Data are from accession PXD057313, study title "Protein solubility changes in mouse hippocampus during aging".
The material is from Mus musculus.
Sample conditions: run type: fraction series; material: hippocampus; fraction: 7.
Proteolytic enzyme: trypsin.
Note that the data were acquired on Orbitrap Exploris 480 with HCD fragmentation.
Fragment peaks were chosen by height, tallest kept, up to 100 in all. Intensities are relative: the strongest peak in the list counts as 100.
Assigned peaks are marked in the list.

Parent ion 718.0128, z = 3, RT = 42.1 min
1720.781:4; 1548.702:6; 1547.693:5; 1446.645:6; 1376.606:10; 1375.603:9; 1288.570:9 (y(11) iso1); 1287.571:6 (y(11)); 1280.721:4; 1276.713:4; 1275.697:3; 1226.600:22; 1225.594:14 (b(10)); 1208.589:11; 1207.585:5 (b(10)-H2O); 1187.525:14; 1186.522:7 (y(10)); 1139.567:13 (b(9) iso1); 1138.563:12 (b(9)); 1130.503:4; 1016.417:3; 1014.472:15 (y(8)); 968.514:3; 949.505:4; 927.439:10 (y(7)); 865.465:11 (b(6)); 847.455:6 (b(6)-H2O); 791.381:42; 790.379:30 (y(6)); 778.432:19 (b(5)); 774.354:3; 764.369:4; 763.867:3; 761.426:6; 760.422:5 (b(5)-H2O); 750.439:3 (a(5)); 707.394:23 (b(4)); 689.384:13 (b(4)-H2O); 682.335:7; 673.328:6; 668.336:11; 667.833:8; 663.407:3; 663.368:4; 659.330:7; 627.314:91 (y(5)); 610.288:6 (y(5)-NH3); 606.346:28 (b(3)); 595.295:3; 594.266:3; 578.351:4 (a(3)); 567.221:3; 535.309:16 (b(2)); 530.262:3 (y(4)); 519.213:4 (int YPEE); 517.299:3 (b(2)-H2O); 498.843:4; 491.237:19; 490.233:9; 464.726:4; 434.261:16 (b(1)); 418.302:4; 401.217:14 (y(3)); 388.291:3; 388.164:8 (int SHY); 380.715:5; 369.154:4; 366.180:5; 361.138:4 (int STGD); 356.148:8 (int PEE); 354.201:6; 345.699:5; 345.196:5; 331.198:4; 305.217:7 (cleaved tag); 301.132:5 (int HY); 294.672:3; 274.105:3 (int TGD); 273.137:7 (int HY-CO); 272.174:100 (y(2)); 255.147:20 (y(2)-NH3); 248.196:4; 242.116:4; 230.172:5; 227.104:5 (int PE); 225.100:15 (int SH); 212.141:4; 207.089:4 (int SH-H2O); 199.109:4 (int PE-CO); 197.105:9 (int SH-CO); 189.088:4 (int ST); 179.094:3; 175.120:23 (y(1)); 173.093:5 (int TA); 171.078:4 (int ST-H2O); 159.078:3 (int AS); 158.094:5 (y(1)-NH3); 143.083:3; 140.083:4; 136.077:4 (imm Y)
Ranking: {"(+304.21)-ETATASTGDSHYPEEPR": "99%"}
Chemical formula: C84[13C]7H139N23[15N]2O35 | Theoretical neutral mass: 2151.0041 Da | Intensity explained: 66% | Organism: Mus musculus